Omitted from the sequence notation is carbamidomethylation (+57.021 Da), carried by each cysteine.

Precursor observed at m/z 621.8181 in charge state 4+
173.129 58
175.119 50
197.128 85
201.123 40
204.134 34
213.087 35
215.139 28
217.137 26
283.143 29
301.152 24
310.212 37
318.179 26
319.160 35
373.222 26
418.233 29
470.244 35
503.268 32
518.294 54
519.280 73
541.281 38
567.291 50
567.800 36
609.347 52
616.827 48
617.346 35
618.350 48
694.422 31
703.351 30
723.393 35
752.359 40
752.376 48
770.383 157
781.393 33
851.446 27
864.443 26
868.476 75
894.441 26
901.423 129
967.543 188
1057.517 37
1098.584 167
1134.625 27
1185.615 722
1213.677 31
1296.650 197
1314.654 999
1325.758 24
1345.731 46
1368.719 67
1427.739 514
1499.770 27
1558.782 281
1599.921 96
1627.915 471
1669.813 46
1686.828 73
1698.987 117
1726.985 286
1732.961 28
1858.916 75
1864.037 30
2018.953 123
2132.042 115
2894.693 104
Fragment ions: 175.119 = y1, 373.222 = y3, 868.476 = y7, 967.543 = y8, 1098.584 = y9, 1185.615 = y10, 1314.654 = y11, 1427.739 = y12, 1558.782 = y13, 1686.828 = y14, 894.441 = y15 2+, 2018.953 = y17, 2132.042 = y18, 1057.517 = b10, 609.347 = y5-NH3, 723.393 = y6-NH3, 851.446 = y7-NH3, 541.281 = y9-NH3 2+, 1296.650 = y11-H2O, 1669.813 = y14-NH3, 197.128 = VP internal, 301.152 = ATQ internal, 310.212 = PVI internal, 470.244 = PVIC internal
Match: GVPVICATQMLESMVQNPRPTR - very high
Monoisotopic mass: 2483.2447 Da
Matched intensity: 60%
Bond coverage: 13 of 21
Stretches of unproven order: G1-V4, C6-A7, Q16-R19, P20-T21

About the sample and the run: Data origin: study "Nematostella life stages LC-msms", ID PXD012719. Organism(s): Nematostella vectensis. Proteolysis was carried out with trypsin. The instrument used was Q Exactive. The software merged each recognised isotope cluster into one peak at charge 1.